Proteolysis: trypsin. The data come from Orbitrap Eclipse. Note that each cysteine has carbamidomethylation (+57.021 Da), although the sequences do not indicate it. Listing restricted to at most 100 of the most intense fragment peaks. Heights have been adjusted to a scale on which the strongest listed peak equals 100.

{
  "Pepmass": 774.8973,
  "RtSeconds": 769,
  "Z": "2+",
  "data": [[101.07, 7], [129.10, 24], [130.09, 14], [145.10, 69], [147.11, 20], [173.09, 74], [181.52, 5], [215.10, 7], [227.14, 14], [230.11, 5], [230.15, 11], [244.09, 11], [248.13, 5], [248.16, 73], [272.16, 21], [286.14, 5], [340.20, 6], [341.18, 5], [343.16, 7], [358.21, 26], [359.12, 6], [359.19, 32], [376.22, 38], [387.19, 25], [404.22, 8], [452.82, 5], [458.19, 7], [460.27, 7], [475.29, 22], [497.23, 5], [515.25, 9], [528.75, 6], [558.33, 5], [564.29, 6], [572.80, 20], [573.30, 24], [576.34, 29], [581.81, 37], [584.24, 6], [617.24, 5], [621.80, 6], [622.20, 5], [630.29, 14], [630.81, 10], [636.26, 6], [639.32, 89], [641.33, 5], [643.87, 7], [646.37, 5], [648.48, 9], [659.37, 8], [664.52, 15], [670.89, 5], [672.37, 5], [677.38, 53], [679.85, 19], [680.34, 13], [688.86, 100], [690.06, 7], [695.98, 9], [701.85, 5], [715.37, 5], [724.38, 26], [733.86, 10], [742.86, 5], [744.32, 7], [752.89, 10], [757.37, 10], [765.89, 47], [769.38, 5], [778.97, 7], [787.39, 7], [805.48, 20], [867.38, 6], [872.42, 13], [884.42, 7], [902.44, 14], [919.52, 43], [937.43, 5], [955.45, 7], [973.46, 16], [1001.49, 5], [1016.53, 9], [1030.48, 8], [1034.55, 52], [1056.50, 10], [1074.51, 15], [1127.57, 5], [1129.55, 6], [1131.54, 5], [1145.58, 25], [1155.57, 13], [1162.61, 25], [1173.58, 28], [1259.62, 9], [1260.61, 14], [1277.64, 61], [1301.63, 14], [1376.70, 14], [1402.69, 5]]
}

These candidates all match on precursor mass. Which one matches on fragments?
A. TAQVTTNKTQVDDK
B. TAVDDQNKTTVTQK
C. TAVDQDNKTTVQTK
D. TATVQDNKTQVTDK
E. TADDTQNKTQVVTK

C. Matched fragment ions of the b and y series: 7 for A, 25 for B, 29 for C, 7 for D and 9 for E.

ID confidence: 99%
Assigned peaks: Q immonium (101.07), y1-H2O (129.10), y1-NH3 (130.09), a2 (145.10), y1 (147.11), b2 (173.09), internal VD (215.10), internal QT (230.11), y2-H2O (230.15), internal DQ (244.09), y2 (248.16), b3 (272.16), internal AVD (286.14), internal VDQ (343.16), y3-H2O (358.21), internal DQD (359.12), y3-NH3 (359.19), y3 (376.22), b4 (387.19), internal VDQD (458.19), y8++ (460.27), y4 (475.29), b5 (515.25), b10-H2O++ (528.75), y5-H2O (558.33), y10-H2O++ (572.80), y10-NH3++ (573.30), y5 (576.34), y10++ (581.81), y11-NH3++ (630.81), y11++ (639.32), y6-H2O (659.37), y6 (677.38), y12-H2O++ (679.85), y12-NH3++ (680.34), y12++ (688.86), b13++ (701.85), y13-H2O++ (715.37), y13++ (724.38), b7 (744.32), prec-H2O++ (765.89), y7 (805.48), b8 (872.42), y8 (919.52), b9-H2O (955.45), b9 (973.46), y9 (1034.55), b10-H2O (1056.50), b10 (1074.51), y10-NH3 (1145.58), b11-H2O (1155.57), y10 (1162.61), b11 (1173.58), y11-H2O (1259.62), y11-NH3 (1260.61), y11 (1277.64), b12 (1301.63), y12 (1376.70), b13 (1402.69)